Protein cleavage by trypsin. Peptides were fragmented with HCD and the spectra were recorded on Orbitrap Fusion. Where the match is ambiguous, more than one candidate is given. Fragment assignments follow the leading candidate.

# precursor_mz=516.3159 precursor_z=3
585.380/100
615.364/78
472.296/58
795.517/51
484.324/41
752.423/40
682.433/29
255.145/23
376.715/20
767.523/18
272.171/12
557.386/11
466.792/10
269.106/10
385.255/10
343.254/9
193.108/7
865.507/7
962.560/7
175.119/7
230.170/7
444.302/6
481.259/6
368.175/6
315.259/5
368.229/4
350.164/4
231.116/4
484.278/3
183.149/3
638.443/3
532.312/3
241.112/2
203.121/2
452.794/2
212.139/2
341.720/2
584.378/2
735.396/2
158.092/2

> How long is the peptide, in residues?
Its length is 11 residues.

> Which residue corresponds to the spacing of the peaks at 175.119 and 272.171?
gap=97.052; residue=proline (P); residue mass=97.053

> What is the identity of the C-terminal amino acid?
R, arginine.

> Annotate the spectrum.
175.119 y1, 272.171 y2, 385.255 y3, 484.324 y4, 615.364 y5, 752.423 y6, 376.715 y6++, 865.507 y7, 962.560 y8, 343.254 b1, 472.296 b2, 585.380 b3, 682.433 b4, 795.517 b5, 466.792 b6++, 532.312 b7++, 158.092 y1-NH3, 255.145 y2-NH3, 368.229 y3-NH3, 735.396 y6-NH3, 315.259 a1, 444.302 a2, 557.386 a3, 767.523 a5, 203.121 int. MV-CO, 231.116 int. MV, 241.112 int. HM-CO, 269.106 int. HM, 368.175 int. HMV, 481.259 int. IHMV, 230.170 intact tag

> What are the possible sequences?
- [TMT6plex]-LELPIHMVLPR: 0.99

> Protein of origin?
Vacuolar protein sorting-associated protein 26C (DSCR3, Q9VPC3), residues 252 to 262; the same sequence is also encoded elsewhere (other genes: 1).

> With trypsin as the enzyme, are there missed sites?
None were missed.